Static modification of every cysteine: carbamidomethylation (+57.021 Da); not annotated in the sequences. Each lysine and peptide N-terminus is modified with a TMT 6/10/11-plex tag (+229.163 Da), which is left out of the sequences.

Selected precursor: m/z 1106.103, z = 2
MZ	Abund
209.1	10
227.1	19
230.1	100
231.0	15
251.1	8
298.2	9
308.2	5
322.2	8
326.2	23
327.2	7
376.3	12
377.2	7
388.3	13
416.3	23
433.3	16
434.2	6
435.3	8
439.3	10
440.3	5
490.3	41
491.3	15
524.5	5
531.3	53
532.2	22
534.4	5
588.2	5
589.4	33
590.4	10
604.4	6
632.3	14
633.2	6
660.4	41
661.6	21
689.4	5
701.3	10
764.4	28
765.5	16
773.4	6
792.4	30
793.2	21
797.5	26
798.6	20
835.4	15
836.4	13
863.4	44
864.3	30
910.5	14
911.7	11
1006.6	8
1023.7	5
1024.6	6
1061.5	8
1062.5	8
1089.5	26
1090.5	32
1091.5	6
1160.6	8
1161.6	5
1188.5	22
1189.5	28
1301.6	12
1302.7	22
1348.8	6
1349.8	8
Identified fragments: 376.3 y1+, 388.3 a1+, 416.3 b1+, 433.3 y2+, 434.2 y2+ 13C, 490.3 y3+, 491.3 y3+ 13C, 531.3 b2+, 532.2 b2+ 13C, 589.4 y4+, 590.4 y4+ 13C, 604.4 a3+, 632.3 b3+, 633.2 b3+ 13C, 660.4 y5+, 661.6 y5+ 13C, 764.4 a4+, 792.4 b4+, 797.5 y6+, 835.4 a5+, 863.4 b5+, 864.3 b5+ 13C, 910.5 y7+, 1006.6 y8-NH3+, 1023.7 y8+, 1061.5 a7+, 1089.5 b7+, 1160.6 a8+, 1188.5 b8+, 1301.6 b9+, 1348.8 y11+
First choice: WDTCAPEVILHAVGGK - very strong, 99%
Modified residues: only the fixed ones
Calculated mass: 2210.1924 Da
Share of listed intensity explained: 57%
Taxon: Mus musculus
Order taken from the database: P6-E7

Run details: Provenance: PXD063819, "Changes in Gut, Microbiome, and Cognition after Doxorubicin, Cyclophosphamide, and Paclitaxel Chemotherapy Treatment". Sample from Mus musculus. The enzyme used for digestion was trypsin. Mass spectrometer used: Orbitrap Eclipse. Fragment tolerance: 0.5 m/z.